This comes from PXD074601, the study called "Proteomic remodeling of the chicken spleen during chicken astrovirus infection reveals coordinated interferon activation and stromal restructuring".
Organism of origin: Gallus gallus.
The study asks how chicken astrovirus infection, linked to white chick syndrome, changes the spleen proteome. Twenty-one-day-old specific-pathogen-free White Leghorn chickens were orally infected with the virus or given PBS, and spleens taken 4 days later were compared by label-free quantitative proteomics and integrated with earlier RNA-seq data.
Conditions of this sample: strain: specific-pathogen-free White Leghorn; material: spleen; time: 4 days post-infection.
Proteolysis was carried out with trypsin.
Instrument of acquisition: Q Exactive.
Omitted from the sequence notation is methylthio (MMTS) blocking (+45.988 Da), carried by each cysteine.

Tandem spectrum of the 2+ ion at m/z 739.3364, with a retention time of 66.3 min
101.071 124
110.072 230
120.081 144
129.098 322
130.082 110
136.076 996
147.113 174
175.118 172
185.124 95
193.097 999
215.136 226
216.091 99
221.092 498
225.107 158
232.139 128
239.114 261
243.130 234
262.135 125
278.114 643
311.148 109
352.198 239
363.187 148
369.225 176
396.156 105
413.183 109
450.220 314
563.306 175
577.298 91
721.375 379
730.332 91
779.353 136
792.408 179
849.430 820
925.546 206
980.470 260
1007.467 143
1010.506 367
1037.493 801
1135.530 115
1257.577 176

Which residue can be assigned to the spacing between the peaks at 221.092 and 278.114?
Delta = 57.022; match: glycine (G) (residue mass 57.021).

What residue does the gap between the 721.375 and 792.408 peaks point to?
The separation is 71.033, consistent with alanine (A) at residue mass 71.037.

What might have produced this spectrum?
GYGYGMGAGTLSTDK
Confidence: 0.99

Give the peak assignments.
147.11  y1
363.19  y3
450.22  y4
563.31  y5
721.38  y7
792.41  y8
849.43  y9
980.47  y10
1037.49  y11
1257.58  y13
221.09  b2
278.11  b3
193.10  a2
730.33  parent-H2O++
136.08  imm. Y

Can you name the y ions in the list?
y1, y3, y4, y5, y7, y8, y9, y10, y11 and y13.

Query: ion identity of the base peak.
You are looking at a2 at m/z 193.097, which corresponds to the first 2 residues (GY), charge 1+, minus CO.

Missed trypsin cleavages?
None present.

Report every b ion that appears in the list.
b2 and b3.